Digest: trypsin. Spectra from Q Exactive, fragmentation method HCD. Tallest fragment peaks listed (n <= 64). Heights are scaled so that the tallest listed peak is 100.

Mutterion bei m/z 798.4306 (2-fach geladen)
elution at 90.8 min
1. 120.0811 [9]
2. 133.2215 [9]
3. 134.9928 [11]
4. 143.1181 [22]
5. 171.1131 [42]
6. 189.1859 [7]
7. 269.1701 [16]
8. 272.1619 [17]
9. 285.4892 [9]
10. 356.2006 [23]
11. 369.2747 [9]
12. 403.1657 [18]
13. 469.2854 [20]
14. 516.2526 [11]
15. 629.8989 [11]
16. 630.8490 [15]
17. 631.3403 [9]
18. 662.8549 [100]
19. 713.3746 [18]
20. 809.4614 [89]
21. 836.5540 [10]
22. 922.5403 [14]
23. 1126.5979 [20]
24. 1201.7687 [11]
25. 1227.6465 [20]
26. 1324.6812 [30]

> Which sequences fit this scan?
1) GLTPTGM[+15.9949]LPSGVLSGGK[+8.0142], firm, 99%

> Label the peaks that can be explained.
662.8549 y14++ | 809.4614 y9 | 171.1131 b2 | 1324.6812 y14 | 356.2006 y4 | 143.1181 a2 | 1126.5979 y12 | 1227.6465 y13 | 469.2854 y5 | 403.1657 internal PTGM[+15.9949] | 713.3746 y15++ | 272.1619 b3 | 269.1701 y3 | 922.5403 y10